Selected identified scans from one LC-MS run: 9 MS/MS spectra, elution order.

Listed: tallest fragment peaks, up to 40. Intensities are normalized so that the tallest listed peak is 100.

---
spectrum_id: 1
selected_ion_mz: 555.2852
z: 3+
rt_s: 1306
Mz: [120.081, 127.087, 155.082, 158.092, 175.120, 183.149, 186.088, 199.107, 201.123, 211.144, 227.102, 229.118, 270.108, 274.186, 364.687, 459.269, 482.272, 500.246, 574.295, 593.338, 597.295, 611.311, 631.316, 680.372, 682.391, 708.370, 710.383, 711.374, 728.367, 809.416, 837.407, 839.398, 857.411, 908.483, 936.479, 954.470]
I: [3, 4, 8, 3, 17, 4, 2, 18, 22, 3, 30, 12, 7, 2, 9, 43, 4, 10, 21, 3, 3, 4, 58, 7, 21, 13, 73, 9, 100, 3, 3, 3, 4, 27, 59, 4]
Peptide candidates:
- VEDRPLPEPGDGQVR - almost certain, 99%
PTMs: none | Share of listed intensity explained: 93% | Neutral mass: 1662.834 Da
Identified fragments:
y7 728.367
b6 710.383
b8 936.479
y6 631.316
y4 459.269
PE internal 227.102
a8 908.483
a2 201.123
a6 682.391
y5 574.295
PE-CO internal 199.107
y1 175.120
b2 229.118
b4 500.246
y7++ 364.687
PG internal 155.082
PGD internal 270.108
PL-CO internal 183.149
PG-CO internal 127.087
y9 954.470
y8 857.411
DRPL internal 482.272
y8-H2O 839.398
b5 597.295
PL internal 211.144
y1-NH3 158.092
y2 274.186
GQ internal 186.088

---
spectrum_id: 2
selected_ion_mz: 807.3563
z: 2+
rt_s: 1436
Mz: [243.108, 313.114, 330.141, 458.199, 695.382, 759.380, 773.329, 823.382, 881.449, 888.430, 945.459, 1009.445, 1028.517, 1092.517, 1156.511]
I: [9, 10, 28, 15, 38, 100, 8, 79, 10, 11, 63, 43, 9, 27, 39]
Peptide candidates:
- AGSNQFGEPASVM(ox)M(ox)R - highly likely, 90%
PTMs: oxidation on M13 and oxidation on M14 | Share of listed intensity explained: 71% | Neutral mass: 1612.698 Da
Identified fragments:
y7-CH4SO 759.380
y7 823.382
y9 1009.445
y10 1156.511
b4 330.141
y10-CH4SO 1092.517
b5 458.199
b4-NH3 313.114
NQ internal 243.108

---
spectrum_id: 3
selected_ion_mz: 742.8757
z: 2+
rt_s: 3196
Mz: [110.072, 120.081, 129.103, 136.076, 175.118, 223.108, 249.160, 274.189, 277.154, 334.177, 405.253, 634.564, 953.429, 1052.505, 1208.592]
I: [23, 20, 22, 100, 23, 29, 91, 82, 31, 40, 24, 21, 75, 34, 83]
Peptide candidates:
- YLGVVQYGESDVR - almost certain, 99%
PTMs: none | Share of listed intensity explained: 80% | Neutral mass: 1483.737 Da
Identified fragments:
Y immonium 136.076
a2 249.160
y11 1208.592
y2 274.189
y8 953.429
b3 334.177
y9 1052.505
b2 277.154
y1 175.118

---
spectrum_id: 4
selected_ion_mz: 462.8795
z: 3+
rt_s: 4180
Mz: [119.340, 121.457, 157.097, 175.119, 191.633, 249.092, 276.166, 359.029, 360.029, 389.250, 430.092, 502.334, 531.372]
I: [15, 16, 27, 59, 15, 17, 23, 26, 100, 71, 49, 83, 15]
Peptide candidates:
- (ac)-C(cam)QSYGC(cam)SLLTR - highly likely, 90%
PTMs: acetylation on the N-terminus, carbamidomethylation on C1 and carbamidomethylation on C6 | Share of listed intensity explained: 46% | Neutral mass: 1385.617 Da
Identified fragments:
y4 502.334
y3 389.250
y1 175.119
y2 276.166

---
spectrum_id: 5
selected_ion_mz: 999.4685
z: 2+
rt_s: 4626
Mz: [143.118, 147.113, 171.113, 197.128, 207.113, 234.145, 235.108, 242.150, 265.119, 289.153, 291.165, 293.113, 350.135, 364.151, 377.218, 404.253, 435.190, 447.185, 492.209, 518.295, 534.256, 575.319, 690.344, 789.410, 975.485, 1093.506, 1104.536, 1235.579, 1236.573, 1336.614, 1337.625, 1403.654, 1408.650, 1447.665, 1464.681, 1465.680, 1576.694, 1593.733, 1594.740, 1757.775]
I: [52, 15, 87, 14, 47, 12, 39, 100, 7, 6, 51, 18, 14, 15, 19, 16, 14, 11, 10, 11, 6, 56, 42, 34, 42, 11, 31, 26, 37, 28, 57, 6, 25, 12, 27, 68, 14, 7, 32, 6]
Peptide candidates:
- AVAYEGATMEWVDGNIGSK - almost certain, 99%
PTMs: none | Share of listed intensity explained: 75% | Neutral mass: 1996.922 Da
Identified fragments:
b3 242.150
b2 171.113
y6 575.319
a2 143.118
y3 291.165
AY-CO internal 207.113
y7 690.344
y9 975.485
AY internal 235.108
y11 M+1 1236.573
y8 789.410
y10 1104.536
y12 1336.614
y14 1464.681
y11 1235.579
YE internal 293.113
y4 404.253
AYE internal 364.151
y1 147.113
YEG internal 350.135
b15-H2O 1576.694
y14-NH3 1447.665
y2 234.145
y5 518.295
YE-CO internal 265.119
y15 1593.733
b5 534.256

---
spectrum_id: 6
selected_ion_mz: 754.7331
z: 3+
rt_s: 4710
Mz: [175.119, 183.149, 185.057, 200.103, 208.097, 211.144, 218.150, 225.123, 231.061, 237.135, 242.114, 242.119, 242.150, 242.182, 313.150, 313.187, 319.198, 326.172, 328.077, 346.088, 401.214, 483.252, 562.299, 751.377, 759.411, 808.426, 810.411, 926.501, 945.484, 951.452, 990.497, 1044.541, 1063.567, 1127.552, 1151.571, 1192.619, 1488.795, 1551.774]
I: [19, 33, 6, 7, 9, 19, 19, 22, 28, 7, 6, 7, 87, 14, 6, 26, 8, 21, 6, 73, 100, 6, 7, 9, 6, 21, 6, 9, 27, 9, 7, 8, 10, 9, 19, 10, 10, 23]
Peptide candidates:
- IQATSPIPLDVHLM(ox)ITDPER - highly likely, 90%
PTMs: oxidation on M14 | Share of listed intensity explained: 57% | Protein: Ribulose-phosphate 3-epimerase (rpe, A0AAD3X522) | Neutral mass: 2261.177 Da
Identified fragments:
y3 401.214
b2 242.150
PI-CO internal 183.149
b3 313.187
y13 1551.774
b2-NH3 225.123
PLD internal 326.172
PI internal 211.144
y1 175.119
y8-CH4SO 926.501
y9 1127.552
b19++ 1044.541
VH internal 237.135
PLDVH internal 562.299
y8 990.497
QA internal 200.103
b5-H2O 483.252

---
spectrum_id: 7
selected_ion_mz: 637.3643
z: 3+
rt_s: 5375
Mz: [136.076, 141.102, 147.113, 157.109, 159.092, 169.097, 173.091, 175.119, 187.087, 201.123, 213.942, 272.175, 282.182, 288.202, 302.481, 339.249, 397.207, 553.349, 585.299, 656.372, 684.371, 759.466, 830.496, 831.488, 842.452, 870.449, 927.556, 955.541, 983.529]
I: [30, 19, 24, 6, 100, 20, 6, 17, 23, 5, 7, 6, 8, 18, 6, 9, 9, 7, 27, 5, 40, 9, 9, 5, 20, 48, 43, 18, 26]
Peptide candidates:
- RAVEEVWLPALDTVIAK - highly likely, 90%
PTMs: none | Share of listed intensity explained: 76% | Neutral mass: 1909.071 Da
Identified fragments:
W immonium 159.092
b7 870.449
y9 927.556
b6 684.371
b5 585.299
b8 983.529
y1 147.113
a7 842.452
PA internal 169.097
PA-CO internal 141.102
p++ 955.541
y8 830.496
y7 759.466
PALD internal 397.207
LPA internal 282.182
y2-NH3 201.123
a6 656.372

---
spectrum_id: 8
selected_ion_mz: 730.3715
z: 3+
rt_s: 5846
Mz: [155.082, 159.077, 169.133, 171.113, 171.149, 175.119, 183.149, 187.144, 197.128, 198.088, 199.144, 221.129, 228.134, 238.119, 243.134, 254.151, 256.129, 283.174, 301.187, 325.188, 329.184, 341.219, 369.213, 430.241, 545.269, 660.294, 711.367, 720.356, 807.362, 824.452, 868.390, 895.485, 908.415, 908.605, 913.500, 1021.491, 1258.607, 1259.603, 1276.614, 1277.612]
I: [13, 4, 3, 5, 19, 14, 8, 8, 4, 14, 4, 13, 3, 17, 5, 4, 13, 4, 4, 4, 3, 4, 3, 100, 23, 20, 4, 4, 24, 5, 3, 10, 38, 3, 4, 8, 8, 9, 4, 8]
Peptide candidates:
- GTGLEGTILAPGTLTFDDPTGR - highly likely, 90%
PTMs: none | Share of listed intensity explained: 78% | Neutral mass: 2188.093 Da
Identified fragments:
y4 430.241
y8 908.415
y7 807.362
y5 545.269
y6 660.294
PGT-H2O internal 238.119
y1 175.119
b3-H2O 198.088
PGT internal 256.129
PG internal 155.082
b10-H2O 895.485
y12-NH3 1259.603
y9 1021.491
y12-H2O 1258.607
b9-H2O 824.452
LE internal 243.134
GL internal 171.113
y12 1276.614
a4 301.187
b8-H2O 711.367
b10 913.500
b2 159.077
PGTL internal 369.213
b4 329.184

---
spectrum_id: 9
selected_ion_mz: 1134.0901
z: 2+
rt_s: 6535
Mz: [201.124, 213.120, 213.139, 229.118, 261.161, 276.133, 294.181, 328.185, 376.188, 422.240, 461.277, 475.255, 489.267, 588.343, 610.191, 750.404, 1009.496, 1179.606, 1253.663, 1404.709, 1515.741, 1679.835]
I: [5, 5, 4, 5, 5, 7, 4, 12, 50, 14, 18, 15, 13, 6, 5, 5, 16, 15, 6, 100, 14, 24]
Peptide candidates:
- LFDIVFQPQGLSGDATGVGAFK - highly likely, 90%
PTMs: none | Share of listed intensity explained: 94% | Protein: Dihydrodipicolinate synthase family protein (MLI01_02780, A0A4Y4B659) | Neutral mass: 2266.166 Da
Identified fragments:
y15 1404.709
b3 376.188
y17 1679.835
a4 461.277
y11 1009.496
y13 1179.606
FDIV internal 475.255
y16-NH3 1515.741
y4 422.240
b4 489.267
DIV internal 328.185
FQ internal 276.133
b5 588.343
b2 261.161
LS internal 201.124
y8 750.404
DI internal 229.118
y2 294.181

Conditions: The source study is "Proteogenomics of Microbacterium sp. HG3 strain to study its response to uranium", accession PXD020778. Species of origin: Microbacterium sp. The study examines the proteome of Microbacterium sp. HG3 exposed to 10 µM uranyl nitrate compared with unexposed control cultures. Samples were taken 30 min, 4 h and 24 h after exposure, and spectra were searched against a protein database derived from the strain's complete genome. Sample details: strain: HG3. Peptides were produced with trypsin as the protease. Spectra were acquired on Q Exactive HF.